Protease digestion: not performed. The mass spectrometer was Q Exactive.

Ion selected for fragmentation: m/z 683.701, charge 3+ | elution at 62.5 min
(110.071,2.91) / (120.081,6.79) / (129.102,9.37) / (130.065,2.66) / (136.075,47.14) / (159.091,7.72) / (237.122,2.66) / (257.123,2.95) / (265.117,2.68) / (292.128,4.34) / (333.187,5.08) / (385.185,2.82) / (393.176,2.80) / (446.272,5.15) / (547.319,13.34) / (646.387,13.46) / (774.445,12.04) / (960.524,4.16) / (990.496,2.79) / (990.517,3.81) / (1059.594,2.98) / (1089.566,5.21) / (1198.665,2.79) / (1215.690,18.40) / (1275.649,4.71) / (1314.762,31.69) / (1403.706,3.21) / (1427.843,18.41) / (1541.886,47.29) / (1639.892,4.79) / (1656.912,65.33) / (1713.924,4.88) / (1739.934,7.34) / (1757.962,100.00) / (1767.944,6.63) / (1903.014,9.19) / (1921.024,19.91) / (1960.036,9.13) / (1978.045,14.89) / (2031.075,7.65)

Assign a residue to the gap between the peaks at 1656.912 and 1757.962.
Gap: 101.050 | Match: threonine (T) | Residue mass: 101.048

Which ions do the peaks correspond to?
333.187: y3 +GTR
446.272: y4 +I
547.319: y5 +T
646.387: y6 +V
774.445: y7 +Q
960.524: y8 +W
1059.594: y9 +V
1215.690: y10 +R
1314.762: y11 +V
1427.843: y12 +L
1541.886: y13 +N
1656.912: y14 +D
1757.962: y15 +T
1921.024: y16 +Y
1978.045: y17 +G
292.128: b3 +AGY
393.176: b4 +T
990.496: b9
1089.566: b10 +V
1275.649: b11 +W
1403.706: b12 +Q
1198.665: y10-NH3
1639.892: y14-NH3
1903.014: y16-H2O
1960.036: y17-H2O
237.122: int. YT-CO
265.117: int. YT
136.075: imm. Y
159.091: imm. W

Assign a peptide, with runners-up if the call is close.
AGYTDNLVRVWQVTIGTR (0.99)

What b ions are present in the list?
b3, b4, b9, b10, b11 and b12.